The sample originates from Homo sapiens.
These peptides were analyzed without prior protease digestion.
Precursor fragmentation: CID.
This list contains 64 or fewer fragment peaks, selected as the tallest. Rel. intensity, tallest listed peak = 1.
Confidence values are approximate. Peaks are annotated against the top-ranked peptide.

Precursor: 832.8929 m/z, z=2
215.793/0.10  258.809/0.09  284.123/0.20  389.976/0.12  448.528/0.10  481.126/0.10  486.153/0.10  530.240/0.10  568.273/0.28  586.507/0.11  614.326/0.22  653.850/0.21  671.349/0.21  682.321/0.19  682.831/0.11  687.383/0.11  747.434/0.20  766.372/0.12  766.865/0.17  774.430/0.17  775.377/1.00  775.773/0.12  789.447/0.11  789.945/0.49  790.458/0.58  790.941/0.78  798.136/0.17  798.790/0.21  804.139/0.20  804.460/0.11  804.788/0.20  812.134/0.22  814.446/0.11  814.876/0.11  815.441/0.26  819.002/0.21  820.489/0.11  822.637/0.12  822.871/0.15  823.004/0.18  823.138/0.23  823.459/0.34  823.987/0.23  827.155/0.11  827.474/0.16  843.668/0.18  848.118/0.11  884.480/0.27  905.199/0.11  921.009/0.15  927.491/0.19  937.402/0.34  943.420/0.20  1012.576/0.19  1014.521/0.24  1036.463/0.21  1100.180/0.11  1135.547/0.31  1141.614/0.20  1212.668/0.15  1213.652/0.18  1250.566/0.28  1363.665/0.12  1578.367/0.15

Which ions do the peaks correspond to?
m/z 284.123: b3-H2O
m/z 530.240: b5
m/z 568.273: y10++
m/z 671.349: b12++
m/z 682.321: y12++
m/z 766.372: b14++
m/z 766.865: y14-NH3++
m/z 775.377: y14++
m/z 884.480: b8
m/z 937.402: y8
m/z 1012.576: b9
m/z 1036.463: y9
m/z 1135.547: y10
m/z 1141.614: b10
m/z 1212.668: b11
m/z 1250.566: y11
m/z 1363.665: y12

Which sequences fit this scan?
{"DSVLDVVRKEAESCD": "almost certain, 99%"}

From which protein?
Tubulin beta-4B chain (TUBB4B, P68371), residues 114 to 128 (not unique: other genes encoding it, 1).